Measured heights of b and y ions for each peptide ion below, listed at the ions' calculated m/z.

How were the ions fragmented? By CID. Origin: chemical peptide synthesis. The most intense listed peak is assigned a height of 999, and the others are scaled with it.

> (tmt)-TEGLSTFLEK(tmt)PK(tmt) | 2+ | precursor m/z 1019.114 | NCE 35
331.218=80 [b1]|376.276=220 [y1]|460.260=320 [b2]|473.328=999 [y2]|
517.282=280 [b3]|610.394=20 [y6++]|630.366=370 [b4]|660.918=50 [y7++]|
704.434=90 [y8++]|717.398=310 [b5]|760.976=40 [y9++]|782.953=400 [b10++]|
789.487=270 [y10++]|818.446=230 [b6]|830.586=719 [y3]|831.479=270 [b11++]|
854.008=80 [y11++]|959.629=460 [y4]|965.514=400 [b7]|1072.713=440 [y5]|
1078.598=460 [b8]|1207.641=829 [b9]|1219.781=390 [y6]|1320.829=310 [y7]|
1407.861=519 [y8]|1520.945=70 [y9]|1564.899=709 [b10]|1577.967=280 [y10]|
1661.951=20 [b11]|1707.009=100 [y11]

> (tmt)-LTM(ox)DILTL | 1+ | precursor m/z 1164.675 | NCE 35
343.254=40 [b1]|444.302=40 [b2]|591.337=40 [b3]|706.364=569 [b4]|
819.448=559 [b5]|822.428=40 [y7]|932.532=999 [b6]|1033.580=749 [b7]

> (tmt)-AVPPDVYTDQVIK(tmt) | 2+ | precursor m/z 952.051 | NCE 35
301.207=170 [b1]|376.276=180 [y1]|400.276=609 [b2]|489.360=60 [y2]|
588.428=30 [y3]|703.890=20 [y10++]|709.408=270 [b5]|716.487=270 [y4]|
752.416=969 [y11++]|801.951=60 [y12++]|808.477=120 [b6]|831.514=80 [y5]|
932.561=100 [y6]|971.540=50 [b7]|1095.625=90 [y7]|1187.615=100 [b9]|
1194.693=230 [y8]|1309.720=40 [y9]|1315.673=20 [b10]|1406.773=70 [y10]|
1414.742=60 [b11]|1503.826=999 [y11]|1527.826=60 [b12]|1602.894=40 [y12]

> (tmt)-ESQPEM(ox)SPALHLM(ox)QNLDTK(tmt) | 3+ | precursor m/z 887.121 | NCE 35
359.213=125 [b1]|376.276=375 [y1]|477.323=874 [y2]|574.303=500 [b3]|
592.350=375 [y3]|672.861=375 [y9++]|705.434=375 [y4]|726.853=999 [b11++]|
729.403=125 [y10++]|783.395=624 [b12++]|800.399=250 [b5]|813.448=250 [y12++]|
819.477=375 [y5]|856.964=624 [y13++]|930.481=375 [y14++]|947.434=375 [b6]|
977.964=125 [b15++]|1034.466=500 [b7]|1043.529=375 [y16++]|1092.019=749 [b17++]|
1094.571=500 [y7]|1202.556=125 [b9]|1207.655=375 [y8]|1315.640=375 [b10]|
1344.714=125 [y9]

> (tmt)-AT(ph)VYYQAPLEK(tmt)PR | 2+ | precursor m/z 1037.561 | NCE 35
301.207=40 [b1]|482.221=150 [b2]|484.808=110 [y6++]|581.290=110 [b3]|
584.356=20 [y8++]|629.430=519 [y3]|665.888=10 [y9++]|744.353=340 [b4]|
747.419=50 [y10++]|758.472=90 [y4]|796.954=160 [y11++]|871.556=40 [y5]|
887.461=20 [y12++]|901.978=90 [b11++]|907.416=260 [b5]|950.505=170 [b12++]|
968.609=999 [y6]|1039.646=110 [y7]|1106.512=330 [b7]|1167.705=340 [y8]|
1203.565=10 [b8]|1316.649=40 [b9]|1330.768=719 [y9]|1445.692=180 [b10]|
1493.831=879 [y10]|1592.900=749 [y11]|1802.949=110 [b11]

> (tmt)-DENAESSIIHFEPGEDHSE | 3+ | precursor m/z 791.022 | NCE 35
235.092=14 [y2]|345.197=113 [b1]|372.151=84 [y3]|385.651=28 [y7++]|
474.240=56 [b2]|487.178=70 [y4]|588.283=98 [b3]|592.236=253 [y10++]|
616.221=14 [y5]|648.778=98 [y11++]|659.320=183 [b4]|663.330=943 [b10++]|
673.242=84 [y6]|736.865=492 [b11++]|748.836=239 [y13++]|770.295=999 [y7]|
801.386=661 [b12++]|849.912=70 [b13++]|856.874=98 [y15++]|875.394=70 [b6]|
892.392=56 [y16++]|899.338=127 [y8]|942.944=394 [b15++]|949.414=70 [y17++]|
962.426=169 [b7]|1000.458=506 [b16++]|1013.935=113 [y18++]|1046.406=366 [y9]|
1068.987=84 [b17++]|1075.510=281 [b8]|1112.503=28 [b18++]|1183.465=239 [y10]|
1188.595=577 [b9]|1296.549=28 [y11]

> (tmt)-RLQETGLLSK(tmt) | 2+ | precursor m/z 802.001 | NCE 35
376.276=406 [y1]|386.271=263 [b1]|457.766=33 [b6++]|463.308=615 [y2]|
499.355=55 [b2]|514.309=55 [b7++]|570.851=77 [b8++]|576.392=351 [y3]|
614.367=66 [b9++]|627.414=143 [b3]|689.476=220 [y4]|746.497=318 [y5]|
756.457=823 [b4]|847.545=999 [y6]|857.504=88 [b5]|914.526=77 [b6]|
976.588=132 [y7]|1027.610=252 [b7]|1104.646=198 [y8]|1140.694=417 [b8]|
1217.730=461 [y9]|1227.726=220 [b9]

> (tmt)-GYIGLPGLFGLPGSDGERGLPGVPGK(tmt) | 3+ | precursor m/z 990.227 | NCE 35
287.192=30 [b1]|376.276=80 [y1]|433.297=10 [y2]|448.792=10 [y7++]|
450.255=150 [b2]|530.350=669 [y3]|555.353=140 [y9++]|563.339=160 [b3]|
619.875=50 [y10++]|620.361=420 [b4]|629.418=30 [y4]|648.385=999 [y11++]|
686.440=30 [y5]|705.899=290 [y12++]|733.445=739 [b5]|749.415=20 [y13++]|
783.493=370 [y6]|826.452=480 [y15++]|882.994=50 [y16++]|887.519=80 [b7]|
896.577=30 [y7]|911.505=160 [y17++]|953.598=100 [y8]|1000.603=100 [b8]|
1008.541=90 [b18++]|1037.052=50 [b19++]|1041.581=50 [y19++]|1070.092=60 [y20++]|
1093.594=340 [b20++]|1109.699=90 [y9]|1118.618=919 [y21++]|1142.120=30 [b21++]|
1147.671=110 [b9]|1170.631=180 [b22++]|1175.160=100 [y22++]|1203.671=430 [y23++]|
1204.693=140 [b10]|1220.165=649 [b23++]|1260.213=230 [y24++]|1295.763=150 [y11]|
1297.202=90 [b25++]|1317.777=290 [b11]|1341.745=50 [y25++]|1497.822=20 [y13]|
1554.844=10 [y14]|1651.896=190 [y15]|1673.910=380 [b15]|1764.981=10 [y16]|
1822.002=40 [y17]|1859.974=30 [b17]|1969.070=20 [y18]